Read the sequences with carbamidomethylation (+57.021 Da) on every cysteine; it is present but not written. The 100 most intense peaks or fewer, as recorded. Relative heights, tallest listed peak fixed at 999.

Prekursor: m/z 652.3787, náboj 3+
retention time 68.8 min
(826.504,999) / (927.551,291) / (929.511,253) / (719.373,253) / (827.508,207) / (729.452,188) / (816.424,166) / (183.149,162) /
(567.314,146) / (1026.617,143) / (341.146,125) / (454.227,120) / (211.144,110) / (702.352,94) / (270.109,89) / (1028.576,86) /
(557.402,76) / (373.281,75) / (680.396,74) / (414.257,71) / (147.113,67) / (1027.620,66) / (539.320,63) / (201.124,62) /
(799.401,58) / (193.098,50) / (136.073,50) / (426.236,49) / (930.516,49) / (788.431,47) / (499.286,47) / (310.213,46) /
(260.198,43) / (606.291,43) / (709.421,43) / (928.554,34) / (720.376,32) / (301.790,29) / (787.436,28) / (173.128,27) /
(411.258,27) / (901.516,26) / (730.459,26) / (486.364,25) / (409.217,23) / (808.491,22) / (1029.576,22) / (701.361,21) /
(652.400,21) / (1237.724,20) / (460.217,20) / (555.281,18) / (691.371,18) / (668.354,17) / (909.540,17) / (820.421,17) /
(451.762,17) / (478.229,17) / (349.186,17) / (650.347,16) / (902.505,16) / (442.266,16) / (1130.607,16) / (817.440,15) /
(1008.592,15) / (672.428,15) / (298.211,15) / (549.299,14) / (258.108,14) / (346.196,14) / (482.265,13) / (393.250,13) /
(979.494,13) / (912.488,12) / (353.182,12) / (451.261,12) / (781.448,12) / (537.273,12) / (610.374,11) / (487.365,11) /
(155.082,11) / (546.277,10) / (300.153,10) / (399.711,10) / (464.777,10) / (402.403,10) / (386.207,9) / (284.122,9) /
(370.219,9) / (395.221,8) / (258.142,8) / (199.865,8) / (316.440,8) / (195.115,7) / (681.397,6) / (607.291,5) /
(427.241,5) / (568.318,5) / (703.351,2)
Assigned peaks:
147.113,y1
260.198,y2
373.281,y3
486.364,y4
557.402,y5
672.428,y6
729.452,y7
826.504,y8
927.551,y9
1026.617,y10
349.186,b3
478.229,b4
606.291,b5
719.373,b6
816.424,b7
929.511,b8
1028.576,b9
808.491,y8-18
909.540,y9-18
610.374,y12-17^2
460.217,b4-18
701.361,b6-18
702.352,b6-17
799.401,b7-17
399.711,b7-18^2
912.488,b8-17
193.098,a2
788.431,a7
901.516,a8
155.082,internal PG
173.128,internal VT-28
183.149,internal LP-28
201.124,internal VT
211.144,internal LP
258.108,internal EQ
270.109,internal PGD
298.211,internal AIL
300.153,internal DAI
310.213,internal PIV
341.146,internal PGDA
411.258,internal PIVT
454.227,internal PGDAI
499.286,internal KEQL
567.314,internal PGDAIL
487.365,y4+i
568.318,internal PGDAIL+i
607.291,b5+i
703.351,b6-17+i
720.376,b6+i
730.459,y7+i
827.508,y8+i
928.554,y9+i
930.516,b8+i
1027.620,y10+i
1029.576,b9+i
Sequence: GYKEQLPIVTPGDAILLK (99%)
PTMs: none | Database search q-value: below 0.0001 | Source protein: Telomeric single stranded DNA binding POT1/Cdc13 domain-containing protein (SMACR_02602, A0A8S9A5N0) | Residues: 1715-1732 | Species: Sordaria macrospora | Measured neutral mass: 1954.114 Da

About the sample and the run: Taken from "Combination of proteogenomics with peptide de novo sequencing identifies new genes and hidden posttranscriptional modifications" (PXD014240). Biological source: Sordaria macrospora. The sample: strain: R19027 (wild type); genotype: wild type; genome: PRJNA391581; material: mycelium; time: 7 days; medium: BMM liquid medium; method: trypsin digestion, pH 8. Digestion enzyme: trypsin.